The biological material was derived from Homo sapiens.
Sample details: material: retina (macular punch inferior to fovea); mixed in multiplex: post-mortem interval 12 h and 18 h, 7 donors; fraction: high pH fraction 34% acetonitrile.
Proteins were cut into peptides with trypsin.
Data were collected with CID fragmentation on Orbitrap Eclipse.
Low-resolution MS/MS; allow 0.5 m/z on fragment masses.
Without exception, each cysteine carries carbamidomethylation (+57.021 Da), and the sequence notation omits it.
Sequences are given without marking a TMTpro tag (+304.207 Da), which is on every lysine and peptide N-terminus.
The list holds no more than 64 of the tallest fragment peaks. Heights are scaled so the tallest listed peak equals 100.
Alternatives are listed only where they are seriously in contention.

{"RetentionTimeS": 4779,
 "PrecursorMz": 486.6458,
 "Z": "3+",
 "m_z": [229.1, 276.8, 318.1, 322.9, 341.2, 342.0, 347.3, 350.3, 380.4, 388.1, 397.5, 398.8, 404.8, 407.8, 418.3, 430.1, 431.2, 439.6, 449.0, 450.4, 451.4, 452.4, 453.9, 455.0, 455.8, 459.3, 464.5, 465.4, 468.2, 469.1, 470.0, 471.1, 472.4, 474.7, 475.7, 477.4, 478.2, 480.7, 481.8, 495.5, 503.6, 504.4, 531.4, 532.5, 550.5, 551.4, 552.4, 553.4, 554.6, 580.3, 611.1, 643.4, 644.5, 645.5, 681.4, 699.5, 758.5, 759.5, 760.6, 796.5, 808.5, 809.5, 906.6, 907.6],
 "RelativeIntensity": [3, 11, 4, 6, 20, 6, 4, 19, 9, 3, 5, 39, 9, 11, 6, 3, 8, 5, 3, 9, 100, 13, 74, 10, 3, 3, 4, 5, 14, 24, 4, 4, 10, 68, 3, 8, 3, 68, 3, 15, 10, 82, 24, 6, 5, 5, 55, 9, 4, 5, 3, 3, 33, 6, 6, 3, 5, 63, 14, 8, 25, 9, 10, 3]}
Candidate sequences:
1. ILIDFTK [confident]
Mods: only the fixed ones | Elemental formula: C57[13C]14H118N10[15N]4O17 | Calculated monoisotopic mass: 1456.9150 Da | Error: +0.4 ppm | Explained intensity: 68% | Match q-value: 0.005 | Measured neutral mass: 1456.916 Da | Specificity: one end was not made by the enzyme | Order not shown by the fragments: none
Annotation:
276.8  y2^2+
350.3  y3^2+
380.4  b4^2+
398.8  y4-18^2+
407.8  y4^2+
418.3  b1
451.4  y1
452.4  y1 isotope
453.9  b5^2+
464.5  y5^2+
480.7  precursor-18^3+
495.5  b6-18^2+
504.4  b6^2+
531.4  b2
532.5  b2 isotope
552.4  y2
553.4  y2 isotope
644.5  b3
645.5  b3 isotope
681.4  y3-18
699.5  y3
759.5  b4
760.6  b4 isotope
796.5  y4-18
906.6  b5
907.6  b5 isotope